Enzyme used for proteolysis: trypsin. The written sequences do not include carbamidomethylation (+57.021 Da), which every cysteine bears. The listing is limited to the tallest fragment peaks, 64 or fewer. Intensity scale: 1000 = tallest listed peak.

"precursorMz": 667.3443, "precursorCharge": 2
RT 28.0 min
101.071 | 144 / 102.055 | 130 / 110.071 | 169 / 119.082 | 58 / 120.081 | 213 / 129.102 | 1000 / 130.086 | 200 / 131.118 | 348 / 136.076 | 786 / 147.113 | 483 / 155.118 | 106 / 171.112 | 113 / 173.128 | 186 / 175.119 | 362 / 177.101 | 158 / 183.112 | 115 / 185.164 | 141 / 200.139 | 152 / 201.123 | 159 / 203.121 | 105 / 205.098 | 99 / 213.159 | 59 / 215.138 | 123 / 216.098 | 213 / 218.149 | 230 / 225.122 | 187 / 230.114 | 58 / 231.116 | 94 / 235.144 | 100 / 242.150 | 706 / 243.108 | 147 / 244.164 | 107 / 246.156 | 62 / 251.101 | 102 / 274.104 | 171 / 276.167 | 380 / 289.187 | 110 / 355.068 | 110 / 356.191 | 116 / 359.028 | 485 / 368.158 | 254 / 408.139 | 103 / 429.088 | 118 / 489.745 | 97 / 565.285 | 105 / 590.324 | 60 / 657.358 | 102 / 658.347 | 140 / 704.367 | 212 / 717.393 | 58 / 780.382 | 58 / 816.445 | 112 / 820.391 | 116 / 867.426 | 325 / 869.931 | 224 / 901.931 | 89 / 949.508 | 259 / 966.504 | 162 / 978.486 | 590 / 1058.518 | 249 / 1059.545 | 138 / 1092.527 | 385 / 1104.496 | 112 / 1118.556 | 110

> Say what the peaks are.
y1+ +K at 147.113, y2+ +A at 218.149, y3+ +A at 289.187, y7+ at 780.382, y9+ +PT at 978.486, y9++ at 489.745, y10+ +N at 1092.527, b2+ +LQ at 242.150, b3+ +N at 356.191, y1-H2O+ at 129.102, y1-NH3+ at 130.086, y2-H2O+ at 200.139, y2-NH3+ at 201.123, b2-NH3+ at 225.122, imm. Q at 101.071, imm. Y at 136.076

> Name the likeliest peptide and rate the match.
LQNPTNDYVAAK
Match probability: 99%
Probable second peptide in the scan: GFYVYNADRTK, 2+, precursor 667.33. Ions: b2+ at 205.098, b3+ at 368.158, y5+ at 590.324, y6+ at 704.367, y7+ at 867.426